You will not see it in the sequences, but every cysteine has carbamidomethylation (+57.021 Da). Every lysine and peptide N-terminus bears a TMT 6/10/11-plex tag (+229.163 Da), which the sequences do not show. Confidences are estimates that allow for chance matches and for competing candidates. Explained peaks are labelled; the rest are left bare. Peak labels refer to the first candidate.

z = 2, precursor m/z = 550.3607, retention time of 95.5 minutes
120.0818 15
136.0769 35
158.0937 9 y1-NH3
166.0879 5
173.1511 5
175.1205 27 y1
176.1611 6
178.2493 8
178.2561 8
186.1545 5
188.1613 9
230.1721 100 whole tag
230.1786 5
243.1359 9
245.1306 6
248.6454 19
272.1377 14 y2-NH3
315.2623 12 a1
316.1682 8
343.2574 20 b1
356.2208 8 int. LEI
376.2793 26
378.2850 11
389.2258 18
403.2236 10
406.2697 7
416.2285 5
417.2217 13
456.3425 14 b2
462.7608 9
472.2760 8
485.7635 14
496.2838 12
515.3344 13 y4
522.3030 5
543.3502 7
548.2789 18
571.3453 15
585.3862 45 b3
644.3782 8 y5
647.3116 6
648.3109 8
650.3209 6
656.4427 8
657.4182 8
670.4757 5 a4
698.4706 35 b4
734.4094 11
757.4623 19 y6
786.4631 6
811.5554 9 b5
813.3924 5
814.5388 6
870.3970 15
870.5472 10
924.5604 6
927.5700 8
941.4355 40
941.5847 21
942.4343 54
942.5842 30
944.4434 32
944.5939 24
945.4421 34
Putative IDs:
  LLEILNR (prob. 0.80)
  LIELINR (prob. 0.20)
Mass alone cannot separate the I and L versions.
Neutral mass: 1098.707 Da

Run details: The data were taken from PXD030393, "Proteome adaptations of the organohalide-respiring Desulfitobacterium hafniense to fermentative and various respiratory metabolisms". The sample comes from Desulfitobacterium hafniense DCB-2. Proteins were digested with trypsin. Peptides were fragmented with HCD and the spectra were recorded on Orbitrap Fusion Lumos.